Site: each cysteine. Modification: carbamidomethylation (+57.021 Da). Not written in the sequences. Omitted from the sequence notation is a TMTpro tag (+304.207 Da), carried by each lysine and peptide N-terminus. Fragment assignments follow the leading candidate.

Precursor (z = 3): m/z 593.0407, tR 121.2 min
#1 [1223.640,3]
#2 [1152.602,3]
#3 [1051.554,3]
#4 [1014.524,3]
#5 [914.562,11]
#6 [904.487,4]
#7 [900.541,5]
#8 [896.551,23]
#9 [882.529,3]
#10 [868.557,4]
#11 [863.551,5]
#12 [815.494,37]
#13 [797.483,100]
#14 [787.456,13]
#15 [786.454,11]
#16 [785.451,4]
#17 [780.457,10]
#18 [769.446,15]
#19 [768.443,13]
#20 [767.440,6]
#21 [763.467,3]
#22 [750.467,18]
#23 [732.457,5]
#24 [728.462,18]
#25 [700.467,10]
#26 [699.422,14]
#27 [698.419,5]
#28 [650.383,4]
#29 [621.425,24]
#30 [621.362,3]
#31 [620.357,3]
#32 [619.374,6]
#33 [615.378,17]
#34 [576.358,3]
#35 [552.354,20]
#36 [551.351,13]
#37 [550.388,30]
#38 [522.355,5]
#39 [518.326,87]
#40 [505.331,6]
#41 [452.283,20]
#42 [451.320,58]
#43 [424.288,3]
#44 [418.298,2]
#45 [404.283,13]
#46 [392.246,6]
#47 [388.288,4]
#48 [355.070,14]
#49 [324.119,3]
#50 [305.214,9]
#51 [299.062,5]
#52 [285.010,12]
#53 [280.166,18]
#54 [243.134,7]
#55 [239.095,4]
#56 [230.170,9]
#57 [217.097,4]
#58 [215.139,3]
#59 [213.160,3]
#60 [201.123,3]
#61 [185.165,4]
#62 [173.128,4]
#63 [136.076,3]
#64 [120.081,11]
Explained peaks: 173.128 is internal LS-28; 185.165 is internal VL-28; 201.123 is internal LS; 213.160 is internal VL; 215.139 is internal LE-28; 243.134 is internal LE; 305.214 is whole tag; 404.283 is b1; 451.320 is y1; 518.326 is b2; 550.388 is y2; 615.378 is b3; 621.425 is y3; 700.467 is a4; 728.462 is b4; 732.457 is y4-18; 750.467 is y4; 797.483 is b5-18; 815.494 is b5; 863.551 is y5; 896.551 is b6-18; 914.562 is b6
Possible sequences: {"VNPLSVLEAVK": "99%"}
PTMs: only the fixed ones; Elemental formula: C69[13C]14H143N15[15N]4O22; Mass error: -0.2 ppm; Cleavages seen: 10 of 10; From protein: Peroxiredoxin-like 2A (Prxl2a, Q9CYH2); Position in protein: 196-206; Species: Mus musculus; Measured neutral mass: 1776.100 Da

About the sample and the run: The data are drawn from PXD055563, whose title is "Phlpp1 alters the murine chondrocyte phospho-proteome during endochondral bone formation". Sample source (organism): Mus musculus. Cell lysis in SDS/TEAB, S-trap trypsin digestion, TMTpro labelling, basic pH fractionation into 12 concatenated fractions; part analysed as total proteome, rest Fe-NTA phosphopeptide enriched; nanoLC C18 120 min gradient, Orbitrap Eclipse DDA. Recorded for this sample: material: chondrocytes; extract: total protein (unenriched); fraction: 08. The proteins were cleaved with trypsin.